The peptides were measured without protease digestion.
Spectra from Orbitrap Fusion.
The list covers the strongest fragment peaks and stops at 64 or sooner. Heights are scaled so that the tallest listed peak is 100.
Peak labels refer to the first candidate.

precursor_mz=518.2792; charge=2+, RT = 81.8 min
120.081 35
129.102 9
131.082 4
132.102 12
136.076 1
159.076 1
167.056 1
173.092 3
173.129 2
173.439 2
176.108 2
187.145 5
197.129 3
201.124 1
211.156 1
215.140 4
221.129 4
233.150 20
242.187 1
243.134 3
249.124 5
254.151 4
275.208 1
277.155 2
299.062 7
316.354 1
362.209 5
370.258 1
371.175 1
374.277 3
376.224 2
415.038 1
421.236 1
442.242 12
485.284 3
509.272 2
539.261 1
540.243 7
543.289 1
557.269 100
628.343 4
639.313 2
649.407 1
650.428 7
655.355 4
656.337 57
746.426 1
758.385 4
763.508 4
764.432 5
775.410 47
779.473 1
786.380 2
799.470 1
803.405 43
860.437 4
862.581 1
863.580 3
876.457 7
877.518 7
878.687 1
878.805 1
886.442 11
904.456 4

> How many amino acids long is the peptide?
Length: 9 residues.

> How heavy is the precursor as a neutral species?
1034.544 Da = 2 × (m/z − 1.00728).

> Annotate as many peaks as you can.
132.102 [y1], 233.150 [y2], 442.242 [b4], 557.269 [b5], 656.337 [b6], 803.405 [b7], 904.456 [b8], 215.140 [y2-H2O], 362.209 [y3-H2O], 539.261 [b5-H2O], 540.243 [b5-NH3], 639.313 [b6-NH3], 786.380 [b7-NH3], 886.442 [b8-H2O], 628.343 [a6], 775.410 [a7], 876.457 [a8], 509.272 [parent-H2O^2+], 221.129 [FT-CO internal], 249.124 [FT internal], 120.081 [immonium F]

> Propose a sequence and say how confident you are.
RVADDVFTL - almost certain

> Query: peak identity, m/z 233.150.
Peak at m/z 233.150, assigned y2: the last 2 residues (TL), charge 1+.

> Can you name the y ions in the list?
y1 and y2.

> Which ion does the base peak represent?
Assignment for m/z 557.269: b5, i.e. the first 5 residues (RVADD), charge 1+.